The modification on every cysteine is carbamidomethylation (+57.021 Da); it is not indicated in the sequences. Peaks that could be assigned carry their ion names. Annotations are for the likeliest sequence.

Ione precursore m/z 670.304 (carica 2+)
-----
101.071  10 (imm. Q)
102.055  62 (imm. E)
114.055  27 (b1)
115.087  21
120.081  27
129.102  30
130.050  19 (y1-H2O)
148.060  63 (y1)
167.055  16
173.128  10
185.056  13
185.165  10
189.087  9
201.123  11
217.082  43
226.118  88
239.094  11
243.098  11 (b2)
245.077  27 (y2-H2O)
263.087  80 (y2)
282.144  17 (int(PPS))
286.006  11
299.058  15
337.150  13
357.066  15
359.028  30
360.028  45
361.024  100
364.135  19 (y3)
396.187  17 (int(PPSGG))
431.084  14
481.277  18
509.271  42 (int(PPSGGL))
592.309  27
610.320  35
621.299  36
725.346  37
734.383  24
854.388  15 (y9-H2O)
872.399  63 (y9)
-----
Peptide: [+42.0106]-AEPQPPSGGLTDE
Reliability: firm, 99%
Modified residues: acetylation on the N-terminus | Molecular formula: C56H86N14O24 | Theoretical neutral mass: 1338.5939 Da | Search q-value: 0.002 | Protein's organism: Homo sapiens

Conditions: The sample comes from Homo sapiens. Sample details: strain: HEK 293T cells (expression host); material: purified recombinant Sgk3 protein; extract: GluC digest. The protease used was Glu-C. These spectra were measured on Q Exactive. The software merged each recognised isotope cluster into one peak at charge 1.